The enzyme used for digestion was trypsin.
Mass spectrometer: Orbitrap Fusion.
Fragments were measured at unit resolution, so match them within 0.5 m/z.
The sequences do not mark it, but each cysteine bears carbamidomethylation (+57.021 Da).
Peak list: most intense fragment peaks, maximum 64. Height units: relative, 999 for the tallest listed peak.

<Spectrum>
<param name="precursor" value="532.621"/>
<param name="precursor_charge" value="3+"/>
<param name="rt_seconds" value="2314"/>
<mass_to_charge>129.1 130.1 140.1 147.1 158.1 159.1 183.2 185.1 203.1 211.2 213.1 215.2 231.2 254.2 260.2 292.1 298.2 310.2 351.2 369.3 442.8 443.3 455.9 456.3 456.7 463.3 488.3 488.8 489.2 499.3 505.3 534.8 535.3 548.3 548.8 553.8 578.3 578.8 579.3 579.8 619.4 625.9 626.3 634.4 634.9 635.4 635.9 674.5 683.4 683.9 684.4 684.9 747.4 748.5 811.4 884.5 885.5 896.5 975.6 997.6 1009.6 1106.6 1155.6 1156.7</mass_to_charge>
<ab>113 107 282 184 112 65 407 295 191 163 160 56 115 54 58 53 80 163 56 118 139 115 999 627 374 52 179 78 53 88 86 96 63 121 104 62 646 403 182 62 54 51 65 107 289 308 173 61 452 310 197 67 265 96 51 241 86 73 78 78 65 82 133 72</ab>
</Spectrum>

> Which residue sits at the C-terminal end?
Lysine, symbol K.

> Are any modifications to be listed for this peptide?
None to report.

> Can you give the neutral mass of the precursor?
Taking the proton mass 1.00728 off the m/z and then multiplying by 3 gives 1594.841 Da.

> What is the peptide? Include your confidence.
ETPLSAIHLENMLK - almost certain, 99%

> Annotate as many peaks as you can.
- 129.1: y1-H2O+
- 147.1: y1+
- 203.1: a2+
- 213.1: b2-H2O+
- 231.2: b2+
- 260.2: y2+
- 310.2: b3-H2O+
- 442.8: y7++
- 455.9: y12+++
- 488.3: y4-NH3+
- 499.3: y8++
- 505.3: y4+
- 534.8: y9++
- 578.3: y10++
- 625.9: y11-H2O++
- 634.4: y5+
- 634.9: y11++
- 674.5: y12-H2O++
- 683.4: y12++
- 747.4: y6+
- 748.5: y6+ M+1
- 884.5: y7+
- 885.5: y7+ M+1
- 997.6: y8+
- 1155.6: y10+
- 1156.7: y10+ M+1

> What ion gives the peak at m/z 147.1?
The signal at m/z 147.1 is annotated y1+: the last residue (K), charge 1+.

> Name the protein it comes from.
Flavin prenyltransferase UbiX (ubiX, A9A5F6), residues 122 to 135.

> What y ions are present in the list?
y1, y2, y4, y5, y6, y7, y8, y9, y10, y11 and y12.

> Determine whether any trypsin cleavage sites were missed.
Zero missed sites.